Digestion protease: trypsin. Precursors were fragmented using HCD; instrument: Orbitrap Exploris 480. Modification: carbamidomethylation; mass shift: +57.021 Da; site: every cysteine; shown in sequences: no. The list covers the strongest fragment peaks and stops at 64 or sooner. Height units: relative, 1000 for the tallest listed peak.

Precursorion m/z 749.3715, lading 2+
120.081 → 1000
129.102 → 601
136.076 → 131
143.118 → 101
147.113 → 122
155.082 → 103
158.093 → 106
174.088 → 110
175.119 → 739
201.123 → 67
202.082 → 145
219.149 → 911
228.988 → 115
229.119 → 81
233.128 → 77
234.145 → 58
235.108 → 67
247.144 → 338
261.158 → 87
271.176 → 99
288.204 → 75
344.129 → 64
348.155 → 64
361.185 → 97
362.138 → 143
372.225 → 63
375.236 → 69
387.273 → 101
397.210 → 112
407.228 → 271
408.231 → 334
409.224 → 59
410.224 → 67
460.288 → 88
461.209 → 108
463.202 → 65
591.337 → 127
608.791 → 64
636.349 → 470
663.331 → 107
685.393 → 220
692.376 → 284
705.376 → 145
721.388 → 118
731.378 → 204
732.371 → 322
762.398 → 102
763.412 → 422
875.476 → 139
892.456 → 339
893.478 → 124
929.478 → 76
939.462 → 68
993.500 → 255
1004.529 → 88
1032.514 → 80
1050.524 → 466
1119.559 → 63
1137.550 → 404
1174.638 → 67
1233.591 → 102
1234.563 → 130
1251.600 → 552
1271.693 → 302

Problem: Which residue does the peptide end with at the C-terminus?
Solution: R, arginine.

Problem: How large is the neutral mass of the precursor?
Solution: 1496.728 Da, the result of (m/z minus 1.00728) times 2.

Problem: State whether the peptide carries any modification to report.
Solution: Nope.

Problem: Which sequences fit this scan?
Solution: FVNSGTEATMTALR [firm, 99%]

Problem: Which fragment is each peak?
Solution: [(120.08, "immonium F"), (158.09, "y1-NH3"), (174.09, "internal-NS-CO"), (175.12, "y1"), (202.08, "internal-NS"), (219.15, "a2"), (247.14, "b2"), (271.18, "y2-NH3"), (288.20, "y2"), (361.19, "b3"), (460.29, "y4"), (692.38, "y6"), (763.41, "y7"), (892.46, "y8"), (993.50, "y9"), (1032.51, "y10-H2O"), (1050.52, "y10"), (1137.55, "y11"), (1233.59, "y12-H2O"), (1234.56, "y12-NH3"), (1251.60, "y12")]

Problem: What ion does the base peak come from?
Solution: m/z 120.081 is immonium F: the immonium ion of phenylalanine.

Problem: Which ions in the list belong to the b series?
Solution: b2 and b3.